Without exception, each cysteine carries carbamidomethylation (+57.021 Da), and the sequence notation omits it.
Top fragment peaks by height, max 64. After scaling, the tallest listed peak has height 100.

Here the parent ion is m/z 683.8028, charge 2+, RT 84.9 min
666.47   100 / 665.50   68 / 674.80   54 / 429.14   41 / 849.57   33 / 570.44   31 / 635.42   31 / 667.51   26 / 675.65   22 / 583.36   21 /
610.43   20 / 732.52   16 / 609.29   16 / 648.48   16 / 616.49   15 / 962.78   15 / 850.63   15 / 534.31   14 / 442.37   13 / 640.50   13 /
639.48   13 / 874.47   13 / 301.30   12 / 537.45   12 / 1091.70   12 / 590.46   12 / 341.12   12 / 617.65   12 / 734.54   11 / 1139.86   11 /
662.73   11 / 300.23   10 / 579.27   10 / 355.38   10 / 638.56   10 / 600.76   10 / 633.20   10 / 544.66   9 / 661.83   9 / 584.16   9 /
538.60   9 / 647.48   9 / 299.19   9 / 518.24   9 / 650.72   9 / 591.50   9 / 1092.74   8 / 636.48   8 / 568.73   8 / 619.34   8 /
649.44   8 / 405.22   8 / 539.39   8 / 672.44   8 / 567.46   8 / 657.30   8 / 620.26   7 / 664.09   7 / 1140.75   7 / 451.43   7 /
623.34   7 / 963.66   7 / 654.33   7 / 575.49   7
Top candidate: N[Deamidated]CELDVTCNIK
P(correct): 0.98
PTMs: deamidation on N1 | Theoretical neutral mass: 1365.5905 Da | Bond coverage: 6 of 10 | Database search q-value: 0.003 | Source protein: Coagulation factor IX (F9, P00740) | Species: Homo sapiens
Peak assignments: b3 at 405.22; b4 at 518.24; y4 at 534.31; b5 at 633.20; y5 at 635.42; y5 13C at 636.48; precursor-18^2 at 674.80; b6 at 732.52; y6 at 734.54; y7 at 849.57; y7 13C at 850.63; y8 at 962.78; y8 13C at 963.66; y9 at 1091.70; y9 13C at 1092.74

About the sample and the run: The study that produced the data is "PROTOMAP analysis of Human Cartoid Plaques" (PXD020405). The sample derives from Homo sapiens. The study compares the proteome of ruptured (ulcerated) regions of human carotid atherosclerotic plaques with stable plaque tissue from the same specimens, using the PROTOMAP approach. Proteins were proteolysed with trypsin. Frag. method: CID. Low-resolution MS/MS; allow 0.5 m/z on fragment masses.